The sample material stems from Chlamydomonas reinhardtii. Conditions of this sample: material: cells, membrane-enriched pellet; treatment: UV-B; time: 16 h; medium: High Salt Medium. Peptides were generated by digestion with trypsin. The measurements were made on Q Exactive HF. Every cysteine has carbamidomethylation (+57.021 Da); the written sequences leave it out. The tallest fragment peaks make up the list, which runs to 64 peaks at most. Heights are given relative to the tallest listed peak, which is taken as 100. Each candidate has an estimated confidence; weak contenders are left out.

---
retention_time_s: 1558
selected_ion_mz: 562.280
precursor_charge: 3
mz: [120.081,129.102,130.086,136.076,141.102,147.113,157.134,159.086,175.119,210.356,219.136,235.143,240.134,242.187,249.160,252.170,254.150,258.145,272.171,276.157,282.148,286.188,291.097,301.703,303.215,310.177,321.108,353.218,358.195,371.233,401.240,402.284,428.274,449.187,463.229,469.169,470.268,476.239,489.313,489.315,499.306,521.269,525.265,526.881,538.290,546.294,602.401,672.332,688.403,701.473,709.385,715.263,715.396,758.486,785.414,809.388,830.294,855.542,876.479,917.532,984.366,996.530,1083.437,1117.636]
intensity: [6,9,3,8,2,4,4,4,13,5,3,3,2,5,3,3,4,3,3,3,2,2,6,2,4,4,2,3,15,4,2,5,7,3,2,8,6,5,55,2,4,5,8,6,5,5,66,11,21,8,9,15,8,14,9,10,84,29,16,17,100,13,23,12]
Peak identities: 175.119 y1 | 303.215 y2 | 402.284 y3 | 489.315 y4 | 602.401 y5 | 301.703 y5^2 | 701.473 y6 | 758.486 y7 | 855.542 y8 | 428.274 y8^2 | 291.097 b2 | 715.263 b6 | 830.294 b7 | 984.366 b9 | 1083.437 b10 | 286.188 y2-17 | 371.233 y7-17^2 | 254.150 internal-PGV | 469.169 internal-SHED | 120.081 imm(F)
Suggested sequence: [Formyl]-DFASHEDPGVLSVKR
ID confidence: fairly high, 90%
Also possible: none
Modifications: formylation on the N-terminus; Calculated monoisotopic mass: 1683.8216 Da; Matched intensity: 55%; Species: Chlamydomonas reinhardtii; Residues the ladder does not order: D1-F2, A3-E6